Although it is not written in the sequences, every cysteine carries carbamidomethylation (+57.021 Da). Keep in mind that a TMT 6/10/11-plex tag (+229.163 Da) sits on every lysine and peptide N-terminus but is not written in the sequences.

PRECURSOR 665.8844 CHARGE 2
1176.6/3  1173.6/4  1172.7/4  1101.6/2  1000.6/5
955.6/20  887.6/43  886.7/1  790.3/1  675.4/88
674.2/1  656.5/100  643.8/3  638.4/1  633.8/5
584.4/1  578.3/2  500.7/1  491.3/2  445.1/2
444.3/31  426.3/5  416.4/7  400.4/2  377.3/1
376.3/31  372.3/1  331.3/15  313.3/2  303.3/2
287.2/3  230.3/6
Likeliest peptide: TIPDPSDK
Confidence: 99%
PTMs: only the fixed ones
Explained intensity: 89%
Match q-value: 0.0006
Protein: Calnexin (PAPYR_413, A0ABQ8UVM9)
Location: 661-668
Organism: Paratrimastix pyriformis
Order not fixed by the main ion series: P3-D4, P5-S6
Marked peaks: {"y1": 376.3, "y2": 491.3, "y4": 675.4, "y6": 887.6, "y7": 1000.6, "b1": 331.3, "b2": 444.3, "b4": 656.5, "b7": 955.6, "b2-H2O": 426.3, "b4-H2O": 638.4, "a1": 303.3, "a2": 416.4, "y1 iso1": 377.3, "b2 iso1": 445.1}

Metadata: The sample was obtained from Paratrimastix pyriformis. Sample details: material: cells; tmt channels: differential centrifugation subcellular fractions (LOPIT). Protease: trypsin. Recorded with CID fragmentation (instrument: Orbitrap Fusion). Expect fragment mass errors of up to 0.5 m/z.